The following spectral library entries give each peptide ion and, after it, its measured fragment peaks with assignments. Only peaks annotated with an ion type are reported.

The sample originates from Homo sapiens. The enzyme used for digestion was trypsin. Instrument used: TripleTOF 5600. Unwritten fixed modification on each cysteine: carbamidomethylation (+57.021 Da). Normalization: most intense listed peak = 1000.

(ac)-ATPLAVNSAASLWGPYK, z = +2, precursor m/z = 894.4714
'86.094' '292' [L/I immonium]
'282.181' '1000' [PLA internal]
'294.150' '439' [b3-H2O]
'312.155' '635' [b3]
'407.231' '563' [y3]
'425.231' '314' [b4]
'464.255' '609' [y4]
'496.285' '471' [b5]
'763.406' '199' [y6]
'796.430' '192' [b8]
'850.454' '412' [y7]
'1079.538' '266' [y10]
'1176.557' '222' [y11-NH3]
'1193.584' '709' [y11]
'1292.643' '218' [y12]
'1363.703' '535' [y13]
Assignment confidence: secure, 99%

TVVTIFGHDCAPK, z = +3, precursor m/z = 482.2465
'86.098' '176' [L/I immonium]
'120.079' '84' [F immonium]
'173.128' '804' [a2]
'201.123' '369' [b2]
'244.166' '158' [y2]
'261.162' '81' [IF internal]
'466.203' '104' [y8^2]
'522.757' '185' [y9^2]
'573.284' '188' [y10^2]
'590.266' '112' [y5]
'622.811' '1000' [y11^2]
'672.346' '72' [y12^2]
'727.309' '52' [y6]
'784.339' '271' [y7]
'913.411' '52' [y8-H2O]
'931.421' '123' [y8]
'1044.514' '134' [y9]
'1145.533' '91' [y10]
Assignment confidence: secure, 99%